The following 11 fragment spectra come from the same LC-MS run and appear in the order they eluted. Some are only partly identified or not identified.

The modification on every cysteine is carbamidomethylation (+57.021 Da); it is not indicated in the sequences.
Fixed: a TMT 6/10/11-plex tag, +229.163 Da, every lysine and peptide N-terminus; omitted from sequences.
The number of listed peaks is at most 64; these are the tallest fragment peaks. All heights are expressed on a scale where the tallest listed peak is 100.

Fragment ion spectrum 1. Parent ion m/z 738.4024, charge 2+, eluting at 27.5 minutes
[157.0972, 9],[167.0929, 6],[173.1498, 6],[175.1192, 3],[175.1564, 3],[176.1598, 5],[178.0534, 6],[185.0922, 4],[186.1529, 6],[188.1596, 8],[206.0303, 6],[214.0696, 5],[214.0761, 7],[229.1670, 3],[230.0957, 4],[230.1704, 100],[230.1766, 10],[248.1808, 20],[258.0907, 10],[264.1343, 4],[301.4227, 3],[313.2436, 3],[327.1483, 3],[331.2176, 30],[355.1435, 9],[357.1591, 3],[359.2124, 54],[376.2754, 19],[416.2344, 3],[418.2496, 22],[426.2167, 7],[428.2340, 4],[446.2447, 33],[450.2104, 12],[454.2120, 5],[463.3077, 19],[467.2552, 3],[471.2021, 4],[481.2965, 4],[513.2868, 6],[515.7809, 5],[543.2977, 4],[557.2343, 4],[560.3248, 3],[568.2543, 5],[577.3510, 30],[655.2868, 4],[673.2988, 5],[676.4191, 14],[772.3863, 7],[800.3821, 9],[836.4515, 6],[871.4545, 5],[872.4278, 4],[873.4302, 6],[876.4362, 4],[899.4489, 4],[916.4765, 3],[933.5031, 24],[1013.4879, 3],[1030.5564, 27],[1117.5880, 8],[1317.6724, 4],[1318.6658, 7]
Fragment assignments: {"376.2754": "y1 +K", "463.3077": "y2 +S", "577.3510": "y3 +N", "676.4191": "y4 +V", "836.4515": "y5 +C", "933.5031": "y6 +P", "467.2552": "y6++", "1030.5564": "y7 +P", "515.7809": "y7++", "1117.5880": "y8 +S", "359.2124": "b1 +E", "446.2447": "b2 +S", "543.2977": "b3 +P", "800.3821": "b5 +PC", "899.4489": "b6 +V", "1013.4879": "b7 +N", "560.3248": "y3-NH3", "916.4765": "y6-NH3", "428.2340": "b2-H2O", "331.2176": "a1", "418.2496": "a2", "772.3863": "a5", "871.4545": "a6", "157.0972": "int. SP-CO", "185.0922": "int. SP", "230.0957": "int. PC-CO", "258.0907": "int. PC", "355.1435": "int. PPC", "357.1591": "int. PCV", "454.2120": "int. PPCV", "471.2021": "int. PCVN", "568.2543": "int. PPCVN", "655.2868": "int. PPCVNS", "230.1704": "intact tag"}
Putative peptide: ESPPCVNSK
Match confidence: 0.99
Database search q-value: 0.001
Measured neutral mass: 1474.790 Da
Specificity: one end was not made by the enzyme
Stretches of unproven order: none

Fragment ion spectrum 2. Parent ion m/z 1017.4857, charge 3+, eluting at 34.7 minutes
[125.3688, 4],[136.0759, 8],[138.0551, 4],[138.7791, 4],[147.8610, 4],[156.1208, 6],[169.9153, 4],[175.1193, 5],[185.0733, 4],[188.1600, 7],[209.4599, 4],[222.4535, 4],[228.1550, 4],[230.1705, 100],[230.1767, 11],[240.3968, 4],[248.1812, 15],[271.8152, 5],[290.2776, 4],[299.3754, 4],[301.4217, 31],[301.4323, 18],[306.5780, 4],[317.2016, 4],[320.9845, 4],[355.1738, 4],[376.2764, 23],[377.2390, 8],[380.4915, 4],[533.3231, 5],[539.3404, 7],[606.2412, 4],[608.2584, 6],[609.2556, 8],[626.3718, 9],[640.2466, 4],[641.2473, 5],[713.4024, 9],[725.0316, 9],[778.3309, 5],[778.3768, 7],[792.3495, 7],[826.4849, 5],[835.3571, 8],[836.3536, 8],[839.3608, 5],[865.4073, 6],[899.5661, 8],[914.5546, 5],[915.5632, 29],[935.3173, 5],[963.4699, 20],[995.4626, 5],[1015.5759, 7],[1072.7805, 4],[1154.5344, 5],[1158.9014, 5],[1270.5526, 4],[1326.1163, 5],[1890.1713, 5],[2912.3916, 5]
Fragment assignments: {"376.2764": "y1 +K", "539.3404": "y2 +Y", "626.3718": "y3 +S", "713.4024": "y4 +S", "826.4849": "y5 +L", "317.2016": "b1 +S", "778.3768": "b6", "865.4073": "b7 +S", "136.0759": "Y immonium", "230.1705": "intact tag"}
Putative peptide: SSGSTESYCSGTDRDTNSTLSSYK selected as M+2
Match confidence: 0.85
Other candidates: another sequence or form (confidence 0.15)
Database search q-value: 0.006
Measured neutral mass: 3049.435 Da (M+2 peak)
Stretches of unproven order: S2-E6, Y8-T19

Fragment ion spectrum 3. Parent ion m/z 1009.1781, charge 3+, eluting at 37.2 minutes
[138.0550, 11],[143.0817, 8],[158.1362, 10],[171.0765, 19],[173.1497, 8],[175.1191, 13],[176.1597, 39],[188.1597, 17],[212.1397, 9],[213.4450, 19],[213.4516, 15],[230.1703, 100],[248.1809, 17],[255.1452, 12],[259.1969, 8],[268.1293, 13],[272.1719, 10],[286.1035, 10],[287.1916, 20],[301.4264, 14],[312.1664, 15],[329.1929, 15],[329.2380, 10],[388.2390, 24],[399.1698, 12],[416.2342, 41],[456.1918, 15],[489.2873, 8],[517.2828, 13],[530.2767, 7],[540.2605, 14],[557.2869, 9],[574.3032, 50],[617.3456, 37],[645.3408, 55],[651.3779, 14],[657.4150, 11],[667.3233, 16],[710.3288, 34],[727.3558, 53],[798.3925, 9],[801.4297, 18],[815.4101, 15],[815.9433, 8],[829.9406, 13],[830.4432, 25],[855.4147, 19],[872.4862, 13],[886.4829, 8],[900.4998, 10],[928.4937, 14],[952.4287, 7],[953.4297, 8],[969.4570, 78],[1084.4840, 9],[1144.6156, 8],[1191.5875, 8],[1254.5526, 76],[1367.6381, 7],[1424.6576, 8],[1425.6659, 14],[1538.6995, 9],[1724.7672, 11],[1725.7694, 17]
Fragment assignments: no ion series assigned
Putative peptide: no peptide assigned
Measured neutral mass: 3024.512 Da

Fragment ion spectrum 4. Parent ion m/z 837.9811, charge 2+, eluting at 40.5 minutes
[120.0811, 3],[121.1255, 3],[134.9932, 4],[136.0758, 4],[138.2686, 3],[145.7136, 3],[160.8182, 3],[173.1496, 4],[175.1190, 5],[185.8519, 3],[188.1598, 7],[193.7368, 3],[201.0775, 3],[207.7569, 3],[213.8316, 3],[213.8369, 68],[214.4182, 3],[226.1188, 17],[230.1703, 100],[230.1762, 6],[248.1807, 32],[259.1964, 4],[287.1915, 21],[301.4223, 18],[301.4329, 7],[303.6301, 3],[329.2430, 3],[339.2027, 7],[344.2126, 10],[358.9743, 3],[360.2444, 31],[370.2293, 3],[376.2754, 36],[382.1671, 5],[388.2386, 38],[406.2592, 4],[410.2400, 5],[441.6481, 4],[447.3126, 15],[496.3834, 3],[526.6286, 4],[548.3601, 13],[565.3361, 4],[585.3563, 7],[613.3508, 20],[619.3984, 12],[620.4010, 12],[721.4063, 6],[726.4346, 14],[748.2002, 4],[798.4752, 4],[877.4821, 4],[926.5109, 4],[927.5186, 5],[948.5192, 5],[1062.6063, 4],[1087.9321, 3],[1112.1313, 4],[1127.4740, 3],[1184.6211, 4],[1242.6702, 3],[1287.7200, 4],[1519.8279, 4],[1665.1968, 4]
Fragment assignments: {"376.2754": "y1 +K", "447.3126": "y2 +A", "548.3601": "y3 +T", "619.3984": "y4 +A", "877.4821": "y6 +EE", "948.5192": "y7 +A", "287.1915": "b1 +G", "388.2386": "b2 +T", "613.3508": "b4 +PQ", "726.4346": "b5 +L", "926.5109": "b7 +AE", "370.2293": "b2-H2O", "259.1964": "a1", "360.2444": "a2", "585.3563": "a4", "339.2027": "int. PQL", "410.2400": "int. PQLA", "230.1703": "intact tag", "620.4010": "y4 13C", "927.5186": "b7 13C"}
Putative peptide: GTPQLAEEATAK selected as M+1
Match confidence: 0.99
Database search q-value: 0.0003
Measured neutral mass: 1673.948 Da (M+1 peak)
Stretches of unproven order: P3-Q4

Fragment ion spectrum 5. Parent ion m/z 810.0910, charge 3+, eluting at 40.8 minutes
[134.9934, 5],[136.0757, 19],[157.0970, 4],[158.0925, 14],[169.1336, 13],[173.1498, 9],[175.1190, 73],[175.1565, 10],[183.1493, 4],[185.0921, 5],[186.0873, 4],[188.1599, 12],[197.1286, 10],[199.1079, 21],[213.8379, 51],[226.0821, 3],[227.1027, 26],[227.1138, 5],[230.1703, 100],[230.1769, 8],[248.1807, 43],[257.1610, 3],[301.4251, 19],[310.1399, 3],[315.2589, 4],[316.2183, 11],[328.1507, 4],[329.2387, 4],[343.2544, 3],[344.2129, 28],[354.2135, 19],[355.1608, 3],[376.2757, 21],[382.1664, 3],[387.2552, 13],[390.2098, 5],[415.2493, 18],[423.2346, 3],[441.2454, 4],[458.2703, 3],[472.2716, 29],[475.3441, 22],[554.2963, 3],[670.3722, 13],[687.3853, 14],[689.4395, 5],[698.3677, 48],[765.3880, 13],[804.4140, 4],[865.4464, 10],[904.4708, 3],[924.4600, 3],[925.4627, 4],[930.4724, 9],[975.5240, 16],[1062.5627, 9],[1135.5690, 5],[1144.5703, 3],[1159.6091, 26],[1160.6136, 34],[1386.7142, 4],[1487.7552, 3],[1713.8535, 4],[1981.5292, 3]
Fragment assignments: {"175.1190": "y1 +R", "458.2703": "y4 +SPV", "765.3880": "y7 +GSY", "975.5240": "y9 +PL", "1062.5627": "y10 +S", "1159.6091": "y11 +P", "865.4464": "y16++", "344.2129": "b1 +N", "415.2493": "b2 +A", "472.2716": "b3 +G", "698.3677": "b5 +PE", "924.4600": "b7 +PE", "158.0925": "y1-NH3", "257.1610": "y2-NH3", "354.2135": "y3-NH3", "441.2454": "y4-NH3", "316.2183": "a1", "387.2552": "a2", "670.3722": "a5", "310.1399": "int. PET-H2O", "328.1507": "int. PET", "355.1608": "int. AGPE", "136.0757": "Y immonium", "230.1703": "intact tag", "925.4627": "b7 13C", "1160.6136": "y11 13C"}
Putative peptide: NAGPEPETSRPSPLGSYSPVR selected as M+1
Match confidence: 0.99
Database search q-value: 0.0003
Measured neutral mass: 2427.251 Da (M+1 peak)
Stretches of unproven order: P4-E5, P6-E7, T8-R10, P13-L14, G15-Y17, S18-V20

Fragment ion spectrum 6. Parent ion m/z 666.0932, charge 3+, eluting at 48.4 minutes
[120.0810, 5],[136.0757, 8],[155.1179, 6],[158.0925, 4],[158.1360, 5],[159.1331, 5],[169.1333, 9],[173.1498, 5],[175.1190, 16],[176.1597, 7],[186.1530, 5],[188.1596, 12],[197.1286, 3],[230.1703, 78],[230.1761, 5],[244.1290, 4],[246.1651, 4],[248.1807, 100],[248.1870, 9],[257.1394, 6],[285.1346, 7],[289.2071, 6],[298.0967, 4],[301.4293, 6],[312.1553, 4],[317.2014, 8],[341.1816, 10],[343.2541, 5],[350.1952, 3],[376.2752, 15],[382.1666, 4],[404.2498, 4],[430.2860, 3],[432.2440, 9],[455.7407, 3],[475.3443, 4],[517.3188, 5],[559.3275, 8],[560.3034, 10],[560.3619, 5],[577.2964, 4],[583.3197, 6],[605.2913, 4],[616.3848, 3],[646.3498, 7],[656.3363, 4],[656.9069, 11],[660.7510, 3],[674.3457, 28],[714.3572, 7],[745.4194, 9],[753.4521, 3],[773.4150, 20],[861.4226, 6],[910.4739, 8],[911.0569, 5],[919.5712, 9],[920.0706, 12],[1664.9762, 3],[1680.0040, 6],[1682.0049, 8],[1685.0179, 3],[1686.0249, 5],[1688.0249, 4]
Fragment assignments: {"376.2752": "y1 +K", "475.3443": "y2 +V", "560.3619": "y10+++", "317.2014": "b1 +S", "430.2860": "b2 +I", "517.3188": "b3 +S", "616.3848": "b4 +V", "289.2071": "a1", "136.0757": "Y immonium", "230.1703": "intact tag"}
Putative peptide: SISVYRDKLVK selected as M+1
Match confidence: 0.85
Other candidates: another sequence or form (confidence 0.15)
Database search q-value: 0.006
Measured neutral mass: 1995.258 Da (M+1 peak)
Stretches of unproven order: Y5-L9

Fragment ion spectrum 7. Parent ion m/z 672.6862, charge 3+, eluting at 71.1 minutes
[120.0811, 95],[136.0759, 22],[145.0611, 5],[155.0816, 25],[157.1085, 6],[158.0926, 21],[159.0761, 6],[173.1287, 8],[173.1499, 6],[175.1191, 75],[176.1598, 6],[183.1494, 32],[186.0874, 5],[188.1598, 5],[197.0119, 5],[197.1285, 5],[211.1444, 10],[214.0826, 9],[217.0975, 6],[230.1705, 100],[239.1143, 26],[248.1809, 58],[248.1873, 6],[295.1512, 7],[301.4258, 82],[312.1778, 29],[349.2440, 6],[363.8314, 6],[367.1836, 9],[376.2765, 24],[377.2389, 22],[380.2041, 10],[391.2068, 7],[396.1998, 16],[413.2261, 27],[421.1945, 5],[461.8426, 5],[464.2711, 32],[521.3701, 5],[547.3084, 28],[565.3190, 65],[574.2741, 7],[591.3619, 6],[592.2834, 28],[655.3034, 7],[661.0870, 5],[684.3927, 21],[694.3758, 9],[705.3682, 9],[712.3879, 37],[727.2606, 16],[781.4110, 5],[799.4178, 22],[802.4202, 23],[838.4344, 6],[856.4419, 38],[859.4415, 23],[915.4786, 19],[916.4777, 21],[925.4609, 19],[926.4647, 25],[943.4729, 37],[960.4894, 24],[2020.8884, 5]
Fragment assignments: no ion series assigned
Putative peptide: not identified
Measured neutral mass: 2015.037 Da

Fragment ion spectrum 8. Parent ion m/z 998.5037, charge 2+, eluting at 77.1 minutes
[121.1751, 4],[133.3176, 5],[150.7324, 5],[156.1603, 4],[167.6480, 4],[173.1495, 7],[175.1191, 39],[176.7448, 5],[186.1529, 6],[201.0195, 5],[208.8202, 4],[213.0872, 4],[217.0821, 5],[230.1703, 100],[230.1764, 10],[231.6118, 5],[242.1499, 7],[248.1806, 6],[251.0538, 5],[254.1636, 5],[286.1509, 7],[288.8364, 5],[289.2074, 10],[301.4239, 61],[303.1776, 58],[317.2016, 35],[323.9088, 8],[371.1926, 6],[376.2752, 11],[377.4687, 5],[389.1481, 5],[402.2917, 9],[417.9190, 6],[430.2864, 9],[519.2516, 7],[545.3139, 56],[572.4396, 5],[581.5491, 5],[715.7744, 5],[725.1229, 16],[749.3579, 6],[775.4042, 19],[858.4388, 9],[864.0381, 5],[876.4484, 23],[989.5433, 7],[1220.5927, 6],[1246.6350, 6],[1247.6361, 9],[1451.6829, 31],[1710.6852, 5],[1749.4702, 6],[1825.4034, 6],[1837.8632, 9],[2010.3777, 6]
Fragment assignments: {"175.1191": "y1 +R", "303.1776": "y2 +Q", "519.2516": "y4 +SE", "749.3579": "y6 +MV", "1220.5927": "y10", "317.2016": "b1 +S", "430.2864": "b2 +L", "545.3139": "b3 +D", "775.4042": "b5 +TE", "876.4484": "b6 +T", "989.5433": "b7 +L", "1246.6350": "b9 +QE", "286.1509": "y2-NH3", "858.4388": "b6-H2O", "289.2074": "a1", "402.2917": "a2", "217.0821": "int. DT", "242.1499": "int. LQ", "371.1926": "int. LQE", "389.1481": "int. QEM", "230.1703": "intact tag", "1247.6361": "b9 13C"}
Putative peptide: SLDTETLQEMVSEQR selected as M+1
Match confidence: 0.99
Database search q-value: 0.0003
Measured neutral mass: 1994.993 Da (M+1 peak)
Stretches of unproven order: T4-E5, Q8-E9, M10-V11, S12-E13

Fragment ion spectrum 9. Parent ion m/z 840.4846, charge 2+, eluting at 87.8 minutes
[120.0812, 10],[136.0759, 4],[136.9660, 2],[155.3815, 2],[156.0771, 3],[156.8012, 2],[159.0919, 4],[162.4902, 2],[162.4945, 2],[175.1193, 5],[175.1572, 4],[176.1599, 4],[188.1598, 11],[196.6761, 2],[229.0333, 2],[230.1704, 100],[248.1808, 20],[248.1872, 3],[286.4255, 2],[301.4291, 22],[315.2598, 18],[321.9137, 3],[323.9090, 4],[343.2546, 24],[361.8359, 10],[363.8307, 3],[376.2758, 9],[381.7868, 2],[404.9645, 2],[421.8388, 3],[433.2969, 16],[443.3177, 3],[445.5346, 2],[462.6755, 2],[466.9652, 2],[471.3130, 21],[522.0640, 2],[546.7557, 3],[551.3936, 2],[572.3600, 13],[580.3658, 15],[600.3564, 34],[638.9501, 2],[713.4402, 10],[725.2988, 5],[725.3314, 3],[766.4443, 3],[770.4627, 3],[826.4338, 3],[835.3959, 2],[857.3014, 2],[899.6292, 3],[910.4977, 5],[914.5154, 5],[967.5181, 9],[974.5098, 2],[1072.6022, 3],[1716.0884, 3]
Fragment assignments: {"376.2758": "y1 +K", "433.2969": "y2 +G", "580.3658": "y3 +F", "766.4443": "y4 +W", "910.4977": "y6 +SG", "967.5181": "y7 +G", "343.2546": "b1 +I", "471.3130": "b2 +Q", "600.3564": "b3 +E", "713.4402": "b4 +I", "770.4627": "b5 +G", "914.5154": "b7 +SG", "315.2598": "a1", "443.3177": "a2", "572.3600": "a3", "120.0812": "F immonium", "159.0919": "W immonium", "230.1704": "intact tag"}
Putative peptide: IQEIGSGWFGK
Match confidence: 0.50
Other candidates: LQEIGSGWFGK (confidence 0.50)
The sequence fits with Ile and with Leu.
Measured neutral mass: 1678.955 Da

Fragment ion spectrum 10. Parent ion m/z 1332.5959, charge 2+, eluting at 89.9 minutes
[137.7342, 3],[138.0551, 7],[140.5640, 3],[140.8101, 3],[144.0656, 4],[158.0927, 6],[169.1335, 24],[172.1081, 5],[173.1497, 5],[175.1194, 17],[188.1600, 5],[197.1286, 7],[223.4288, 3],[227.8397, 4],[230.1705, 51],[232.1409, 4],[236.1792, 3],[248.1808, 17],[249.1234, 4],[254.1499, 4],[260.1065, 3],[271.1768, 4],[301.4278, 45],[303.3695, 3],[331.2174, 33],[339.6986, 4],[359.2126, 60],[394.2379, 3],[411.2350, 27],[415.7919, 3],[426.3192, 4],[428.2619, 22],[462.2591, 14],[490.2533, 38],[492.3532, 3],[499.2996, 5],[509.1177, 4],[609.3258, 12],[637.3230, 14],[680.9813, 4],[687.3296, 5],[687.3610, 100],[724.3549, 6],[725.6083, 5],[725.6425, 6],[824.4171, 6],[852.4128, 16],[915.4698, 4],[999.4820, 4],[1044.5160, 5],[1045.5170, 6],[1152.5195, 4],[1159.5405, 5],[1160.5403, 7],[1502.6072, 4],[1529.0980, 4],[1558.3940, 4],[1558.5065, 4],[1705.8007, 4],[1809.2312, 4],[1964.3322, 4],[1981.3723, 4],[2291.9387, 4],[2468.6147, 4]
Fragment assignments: {"175.1194": "y1 +R", "232.1409": "y2 +G", "428.2619": "y4 +PV", "499.2996": "y5 +A", "687.3610": "y7 +GM", "915.4698": "y9 +LD", "1044.5160": "y10 +E", "1159.5405": "y11 +D", "359.2126": "b1 +E", "490.2533": "b2 +M", "637.3230": "b3 +F", "724.3549": "b4 +S", "852.4128": "b5 +Q", "999.4820": "b6 +F", "158.0927": "y1-NH3", "411.2350": "y4-NH3", "331.2174": "a1", "462.2591": "a2", "609.3258": "a3", "824.4171": "a5", "169.1335": "int. PV-CO", "197.1286": "int. PV", "249.1234": "int. FT", "254.1499": "int. PVG", "260.1065": "int. GMA", "230.1705": "intact tag", "1045.5170": "y10 13C", "1160.5403": "y11 13C"}
Putative peptide: EMFSQFTECDDELDGMAPVGR selected as M+1
Match confidence: 0.99
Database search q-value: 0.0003
Measured neutral mass: 2663.177 Da (M+1 peak)
Stretches of unproven order: T7-D10, L13-D14, G15-M16, P18-V19

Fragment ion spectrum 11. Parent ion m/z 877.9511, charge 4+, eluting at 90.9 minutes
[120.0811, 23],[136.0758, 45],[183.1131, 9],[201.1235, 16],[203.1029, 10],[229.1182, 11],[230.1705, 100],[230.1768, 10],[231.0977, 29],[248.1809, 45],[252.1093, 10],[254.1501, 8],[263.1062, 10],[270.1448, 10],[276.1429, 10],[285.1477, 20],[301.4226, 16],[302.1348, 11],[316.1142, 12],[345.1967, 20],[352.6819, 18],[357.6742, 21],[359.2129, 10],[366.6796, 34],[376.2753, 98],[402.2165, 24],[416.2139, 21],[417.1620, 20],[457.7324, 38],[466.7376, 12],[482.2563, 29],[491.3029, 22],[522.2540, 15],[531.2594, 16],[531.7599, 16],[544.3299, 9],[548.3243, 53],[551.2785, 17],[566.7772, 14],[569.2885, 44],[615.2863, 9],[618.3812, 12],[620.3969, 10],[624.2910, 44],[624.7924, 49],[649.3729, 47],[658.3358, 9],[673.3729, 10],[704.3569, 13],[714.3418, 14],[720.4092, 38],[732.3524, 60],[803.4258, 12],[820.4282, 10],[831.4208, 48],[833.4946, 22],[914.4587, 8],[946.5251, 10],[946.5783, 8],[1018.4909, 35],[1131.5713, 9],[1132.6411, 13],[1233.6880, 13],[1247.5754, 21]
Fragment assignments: {"376.2753": "y1 +K", "491.3029": "y2 +D", "548.3243": "y3 +G", "649.3729": "y4 +T", "720.4092": "y5 +A", "833.4946": "y6 +L", "946.5783": "y7 +L", "1132.6411": "y9 +GE", "1233.6880": "y10 +T", "345.1967": "b1 +D", "482.2563": "b2 +H", "569.2885": "b3 +S", "285.1477": "b3++", "732.3524": "b4 +Y", "366.6796": "b4++", "831.4208": "b5 +V", "416.2139": "b5++", "466.7376": "b6++ +T", "531.2594": "b7++ +E", "566.7772": "b8++ +A", "1247.5754": "b9 +D", "624.2910": "b9++", "551.2785": "b3-H2O", "276.1429": "b3-H2O++", "714.3418": "b4-H2O", "357.6742": "b4-H2O++", "914.4587": "b6-H2O", "457.7324": "b6-H2O++", "522.2540": "b7-H2O++", "615.2863": "b9-H2O++", "704.3569": "a4", "803.4258": "a5", "183.1131": "int. VT-H2O", "201.1235": "int. VT", "203.1029": "int. TE-CO", "229.1182": "int. VE", "231.0977": "int. TE", "252.1093": "int. NH", "302.1348": "int. TEA", "316.1142": "int. EAD", "417.1620": "int. TEAD", "120.0811": "F immonium", "136.0758": "Y immonium", "230.1705": "intact tag", "531.7599": "b7++ 13C", "624.7924": "b9++ 13C"}
Putative peptide: DHSYVTEADVISTVEFNHTGELLATGDK selected as M+2
Match confidence: 0.95
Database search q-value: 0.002
Measured neutral mass: 3507.775 Da (M+2 peak)
Stretches of unproven order: V10-H18, G20-E21

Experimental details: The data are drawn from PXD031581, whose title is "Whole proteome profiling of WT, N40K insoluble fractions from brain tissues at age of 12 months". The sample was prepared from Mus musculus. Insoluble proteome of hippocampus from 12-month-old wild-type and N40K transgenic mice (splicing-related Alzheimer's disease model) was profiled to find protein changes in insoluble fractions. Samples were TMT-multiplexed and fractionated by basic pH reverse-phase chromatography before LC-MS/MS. The sample: run type: fraction series; material: hippocampus; time: 12 months of age; extract: RIPA-insoluble fraction (8 M urea, 2% SDS); tmt mix: wild type and N40K transgenic; fraction: 33. Cleaved with trypsin. Peptides were fragmented with HCD and the spectra were recorded on Q Exactive HF.